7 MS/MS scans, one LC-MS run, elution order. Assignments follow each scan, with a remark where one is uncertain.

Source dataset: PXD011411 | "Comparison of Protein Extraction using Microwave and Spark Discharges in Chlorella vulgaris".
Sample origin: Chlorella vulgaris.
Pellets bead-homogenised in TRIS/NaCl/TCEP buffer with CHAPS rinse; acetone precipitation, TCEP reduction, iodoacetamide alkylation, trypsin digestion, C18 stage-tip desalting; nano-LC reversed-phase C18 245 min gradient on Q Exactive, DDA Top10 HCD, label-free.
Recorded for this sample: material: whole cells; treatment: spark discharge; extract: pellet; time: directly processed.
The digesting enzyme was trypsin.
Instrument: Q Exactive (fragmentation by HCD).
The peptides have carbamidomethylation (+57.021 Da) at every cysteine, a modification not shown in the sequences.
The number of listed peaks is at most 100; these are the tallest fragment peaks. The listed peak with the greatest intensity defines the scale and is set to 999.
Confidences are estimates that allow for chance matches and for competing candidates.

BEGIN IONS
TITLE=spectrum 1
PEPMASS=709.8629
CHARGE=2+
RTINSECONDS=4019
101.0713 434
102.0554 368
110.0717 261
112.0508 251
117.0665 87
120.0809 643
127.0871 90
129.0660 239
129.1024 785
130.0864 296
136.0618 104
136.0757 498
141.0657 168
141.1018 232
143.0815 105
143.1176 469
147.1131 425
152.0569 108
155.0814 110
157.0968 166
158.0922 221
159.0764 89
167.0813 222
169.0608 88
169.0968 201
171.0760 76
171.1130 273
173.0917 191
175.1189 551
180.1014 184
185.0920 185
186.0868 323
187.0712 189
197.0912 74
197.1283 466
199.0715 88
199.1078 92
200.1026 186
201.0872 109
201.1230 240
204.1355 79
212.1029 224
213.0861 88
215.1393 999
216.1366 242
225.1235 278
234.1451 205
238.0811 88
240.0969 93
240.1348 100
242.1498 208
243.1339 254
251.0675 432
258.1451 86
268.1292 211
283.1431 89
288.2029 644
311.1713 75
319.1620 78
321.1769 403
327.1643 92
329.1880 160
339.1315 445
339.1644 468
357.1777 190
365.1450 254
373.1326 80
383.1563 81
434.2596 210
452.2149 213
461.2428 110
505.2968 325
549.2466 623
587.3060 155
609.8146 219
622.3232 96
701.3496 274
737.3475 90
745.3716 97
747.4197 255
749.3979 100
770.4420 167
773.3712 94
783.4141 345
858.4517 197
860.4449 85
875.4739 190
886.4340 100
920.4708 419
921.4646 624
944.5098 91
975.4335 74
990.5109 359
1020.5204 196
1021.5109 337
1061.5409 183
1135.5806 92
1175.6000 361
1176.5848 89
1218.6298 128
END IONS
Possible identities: {"ELNADQELALSSK with an M+1 precursor": 0.99}
Ion assignments: Q immonium (101.0713), a1 (102.0554), y1-H2O (129.1024), y1-NH3 (130.0864), y1 (147.1131), a2 (215.1393), y2-H2O (216.1366), b2-H2O (225.1235), y2 (234.1451), b2 (243.1339), y3 (321.1769), a3 (329.1880), b3-H2O (339.1644), b3 (357.1777), internal DQE (373.1326), y4 (434.2596), y5 (505.2968), y7 (747.4197), y8-NH3 (858.4517), y8 (875.4739), y9 (990.5109), y10 (1061.5409), y11 (1175.6000)

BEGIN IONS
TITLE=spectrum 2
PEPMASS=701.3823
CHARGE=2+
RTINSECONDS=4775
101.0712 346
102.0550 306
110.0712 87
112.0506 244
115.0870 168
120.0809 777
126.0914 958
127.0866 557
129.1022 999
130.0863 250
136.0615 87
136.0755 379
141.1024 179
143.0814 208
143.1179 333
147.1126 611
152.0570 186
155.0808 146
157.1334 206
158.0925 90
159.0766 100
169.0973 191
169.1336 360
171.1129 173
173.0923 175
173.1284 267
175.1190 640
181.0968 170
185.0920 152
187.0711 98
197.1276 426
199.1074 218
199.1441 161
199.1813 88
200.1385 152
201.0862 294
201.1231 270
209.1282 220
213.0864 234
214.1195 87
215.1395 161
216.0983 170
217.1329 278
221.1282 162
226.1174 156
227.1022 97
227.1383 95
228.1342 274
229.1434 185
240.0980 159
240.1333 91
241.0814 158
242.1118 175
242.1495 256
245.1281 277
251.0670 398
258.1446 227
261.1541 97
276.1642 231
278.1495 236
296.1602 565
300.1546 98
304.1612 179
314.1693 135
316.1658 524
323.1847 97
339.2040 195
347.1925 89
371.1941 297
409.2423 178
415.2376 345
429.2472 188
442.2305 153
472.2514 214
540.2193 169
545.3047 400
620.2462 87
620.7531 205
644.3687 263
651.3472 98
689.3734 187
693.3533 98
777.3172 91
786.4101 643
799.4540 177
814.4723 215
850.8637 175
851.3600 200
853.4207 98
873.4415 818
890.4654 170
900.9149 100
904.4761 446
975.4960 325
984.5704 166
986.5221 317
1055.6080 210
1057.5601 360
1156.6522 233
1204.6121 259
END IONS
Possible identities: {"VPFAISPGSEQIR with an M+1 precursor": 0.99}
Ion assignments: Q immonium (101.0712), E immonium (102.0550), F immonium (120.0809), y1-NH3 (158.0925), a2 (169.1336), y1 (175.1190), b2 (197.1276), internal SPG (242.1118), internal PFA (316.1658), internal EQI (371.1941), b4 (415.2376), internal PFAI (429.2472), y4 (545.3047), y12^2 (651.3472), y7 (786.4101), y8 (873.4415), y9 (986.5221), y10 (1057.5601), y11 (1204.6121)

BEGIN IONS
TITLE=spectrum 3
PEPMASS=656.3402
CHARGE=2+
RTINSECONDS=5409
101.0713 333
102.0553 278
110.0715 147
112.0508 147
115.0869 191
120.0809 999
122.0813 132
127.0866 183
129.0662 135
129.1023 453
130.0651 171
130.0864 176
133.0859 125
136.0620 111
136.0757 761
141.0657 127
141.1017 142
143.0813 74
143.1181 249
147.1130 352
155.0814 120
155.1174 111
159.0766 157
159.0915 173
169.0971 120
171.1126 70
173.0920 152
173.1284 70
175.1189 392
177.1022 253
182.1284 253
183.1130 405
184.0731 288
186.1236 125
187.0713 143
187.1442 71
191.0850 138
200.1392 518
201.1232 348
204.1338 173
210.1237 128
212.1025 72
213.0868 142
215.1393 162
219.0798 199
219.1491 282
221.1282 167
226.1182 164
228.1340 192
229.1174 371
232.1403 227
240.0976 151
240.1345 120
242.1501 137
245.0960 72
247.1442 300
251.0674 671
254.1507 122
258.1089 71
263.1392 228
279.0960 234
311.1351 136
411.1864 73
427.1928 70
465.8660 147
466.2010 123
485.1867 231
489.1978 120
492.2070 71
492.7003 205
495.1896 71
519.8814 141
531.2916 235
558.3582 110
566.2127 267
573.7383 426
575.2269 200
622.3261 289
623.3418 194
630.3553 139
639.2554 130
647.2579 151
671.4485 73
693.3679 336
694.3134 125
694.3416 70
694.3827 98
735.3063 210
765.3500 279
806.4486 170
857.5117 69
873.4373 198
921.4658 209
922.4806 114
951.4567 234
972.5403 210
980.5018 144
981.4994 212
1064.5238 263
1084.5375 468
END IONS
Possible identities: {"QVYDLAGTFAAR": 0.80}
Ion assignments: a1 (101.0713), F immonium (120.0809), Y immonium (136.0757), y1 (175.1189), a2 (200.1392), b2-H2O (210.1237), b2 (228.1340), internal LAG (242.1501), b4-NH3 (489.1978), y6 (622.3261), y7 (693.3679), y8 (806.4486), y9 (921.4658), y10 (1084.5375)

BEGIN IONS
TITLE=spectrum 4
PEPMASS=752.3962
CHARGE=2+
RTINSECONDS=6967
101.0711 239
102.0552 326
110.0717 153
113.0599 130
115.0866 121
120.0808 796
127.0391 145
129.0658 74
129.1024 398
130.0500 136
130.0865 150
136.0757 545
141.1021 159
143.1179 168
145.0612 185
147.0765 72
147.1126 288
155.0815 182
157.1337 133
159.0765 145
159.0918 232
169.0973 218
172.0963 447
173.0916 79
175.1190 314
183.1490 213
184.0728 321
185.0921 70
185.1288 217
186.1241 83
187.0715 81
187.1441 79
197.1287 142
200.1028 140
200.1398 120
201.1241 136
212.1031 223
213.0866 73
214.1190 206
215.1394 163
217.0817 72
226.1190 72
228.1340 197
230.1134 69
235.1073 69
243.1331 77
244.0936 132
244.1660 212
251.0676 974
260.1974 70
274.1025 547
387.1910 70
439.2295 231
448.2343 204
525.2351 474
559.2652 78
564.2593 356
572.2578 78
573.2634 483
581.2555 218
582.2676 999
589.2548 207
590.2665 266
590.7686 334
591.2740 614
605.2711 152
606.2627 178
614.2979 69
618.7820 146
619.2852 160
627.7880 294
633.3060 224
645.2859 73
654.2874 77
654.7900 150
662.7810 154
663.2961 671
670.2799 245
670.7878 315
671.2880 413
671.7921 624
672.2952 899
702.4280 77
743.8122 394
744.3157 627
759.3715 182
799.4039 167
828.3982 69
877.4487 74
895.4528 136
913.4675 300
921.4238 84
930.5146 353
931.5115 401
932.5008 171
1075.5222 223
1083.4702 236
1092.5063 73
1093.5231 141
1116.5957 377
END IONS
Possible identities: {"SGEIWGGNPAVFLR with an M+1 precursor": 0.60}
Ion assignments: E immonium (102.0552), F immonium (120.0808), b2 (145.0612), W immonium (159.0918), y1 (175.1190), b3 (274.1025), b4 (387.1910), b5 (573.2634), y6 (702.4280), y9 (930.5146), y9 M+1 (931.5115), y10 (1116.5957)

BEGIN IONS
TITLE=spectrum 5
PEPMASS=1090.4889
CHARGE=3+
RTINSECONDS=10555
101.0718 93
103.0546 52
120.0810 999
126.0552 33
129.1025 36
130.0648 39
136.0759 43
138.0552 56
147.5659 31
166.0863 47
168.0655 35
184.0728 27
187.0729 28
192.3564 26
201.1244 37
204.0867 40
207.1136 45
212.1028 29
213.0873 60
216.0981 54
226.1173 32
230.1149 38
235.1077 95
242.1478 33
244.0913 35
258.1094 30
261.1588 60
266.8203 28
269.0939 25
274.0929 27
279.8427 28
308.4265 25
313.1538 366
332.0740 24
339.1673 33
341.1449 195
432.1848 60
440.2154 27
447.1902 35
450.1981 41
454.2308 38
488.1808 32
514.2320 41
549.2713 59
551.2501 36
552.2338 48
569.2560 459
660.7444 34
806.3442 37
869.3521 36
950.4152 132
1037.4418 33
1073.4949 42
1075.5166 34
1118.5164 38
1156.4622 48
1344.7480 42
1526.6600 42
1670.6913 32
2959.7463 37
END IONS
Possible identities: {"SFSQVSGQEPAPFSDM[Oxidation]FQTGEPDQLDIFF with an M+2 precursor": 0.85}
Ion assignments: Q immonium (101.0718), F immonium (120.0810), y1 (166.0863), internal GE (187.0729), a2 (207.1136), internal QT-H2O (212.1028), internal PD (213.0873), internal SQ (216.0981), internal QT (230.1149), b2 (235.1077), internal QL (242.1478), internal DQ (244.0913), internal QE (258.1094), internal IF (261.1588), y2 (313.1538), internal PDQ (341.1449), b4-H2O (432.1848), internal PFSD (447.1902), b4 (450.1981), internal PDQL (454.2308), b5 (549.2713), internal PDQLD (569.2560), b9 (950.4152), b11 (1118.5164)

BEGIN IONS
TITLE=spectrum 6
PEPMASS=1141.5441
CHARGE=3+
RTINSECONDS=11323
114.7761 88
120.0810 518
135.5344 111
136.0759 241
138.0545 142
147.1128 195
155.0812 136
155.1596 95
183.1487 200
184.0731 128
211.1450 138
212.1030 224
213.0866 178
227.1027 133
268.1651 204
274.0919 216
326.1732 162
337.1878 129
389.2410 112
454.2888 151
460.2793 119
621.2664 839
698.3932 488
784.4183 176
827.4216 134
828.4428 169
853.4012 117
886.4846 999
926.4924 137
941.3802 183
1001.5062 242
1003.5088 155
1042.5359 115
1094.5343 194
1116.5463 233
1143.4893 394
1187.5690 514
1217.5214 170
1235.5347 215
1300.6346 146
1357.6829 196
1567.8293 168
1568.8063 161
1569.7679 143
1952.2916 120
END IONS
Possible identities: {"EGPVETSGDSLYPGGFFDPLGLADDPDTLAELK": 0.90}
Ion assignments: F immonium (120.0810), Y immonium (136.0759), y1 (147.1128), internal GP (155.0812), internal PL-CO (183.1487), internal PL (211.1450), internal PGG (212.1030), internal DP (213.0866), internal PLG (268.1651), internal PVE (326.1732), y3 (389.2410), y4 (460.2793), internal PGGFFD (621.2664), y15^2 (784.4183), y8 (886.4846), b10-H2O (941.3802), y9 (1001.5062), y21^2 (1094.5343), y10 (1116.5463), y11 (1187.5690), b12-H2O (1217.5214), b12 (1235.5347), y13 (1357.6829), y15 (1567.8293)

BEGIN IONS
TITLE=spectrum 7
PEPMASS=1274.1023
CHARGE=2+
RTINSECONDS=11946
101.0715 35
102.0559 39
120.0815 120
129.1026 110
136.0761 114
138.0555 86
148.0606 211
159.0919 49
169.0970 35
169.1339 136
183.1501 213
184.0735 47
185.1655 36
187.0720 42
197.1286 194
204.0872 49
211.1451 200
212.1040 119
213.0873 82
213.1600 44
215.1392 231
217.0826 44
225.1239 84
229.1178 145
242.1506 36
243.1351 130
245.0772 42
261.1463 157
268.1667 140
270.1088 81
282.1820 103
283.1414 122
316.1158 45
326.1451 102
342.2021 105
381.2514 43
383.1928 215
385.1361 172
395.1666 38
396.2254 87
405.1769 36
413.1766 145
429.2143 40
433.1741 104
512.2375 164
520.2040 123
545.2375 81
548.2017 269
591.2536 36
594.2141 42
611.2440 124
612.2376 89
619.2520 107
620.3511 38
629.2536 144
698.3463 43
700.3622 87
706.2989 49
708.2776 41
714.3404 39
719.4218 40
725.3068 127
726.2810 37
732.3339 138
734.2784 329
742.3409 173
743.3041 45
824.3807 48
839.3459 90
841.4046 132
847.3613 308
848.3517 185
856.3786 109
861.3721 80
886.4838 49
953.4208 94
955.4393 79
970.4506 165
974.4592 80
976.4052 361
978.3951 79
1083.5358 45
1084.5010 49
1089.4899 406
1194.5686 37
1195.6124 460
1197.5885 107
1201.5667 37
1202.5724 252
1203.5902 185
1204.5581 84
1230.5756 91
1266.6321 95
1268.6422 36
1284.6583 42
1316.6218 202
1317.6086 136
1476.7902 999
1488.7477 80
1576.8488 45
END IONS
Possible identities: {"DPDGYWIEILNPNNSSELVEIE with an M+1 precursor": 0.98}
Ion assignments: E immonium (102.0559), Y immonium (136.0761), y1 (148.0606), W immonium (159.0919), b2 (213.0873), y2-H2O (243.1351), y2 (261.1463), internal PDG (270.1088), internal NPN (326.1451), internal ELV (342.2021), b4 (385.1361), internal PNNS (413.1766), internal WIE (429.2143), internal PDGY (433.1741), a5 (520.2040), b5 (548.2017), internal PDGYW (619.2520), internal PNNSSE (629.2536), internal PDGYWI (732.3339), b6 (734.2784), b7 (847.3613), b8 (976.4052), b9 (1089.4899), b10 (1202.5724), y11 (1230.5756), b11 (1316.6218)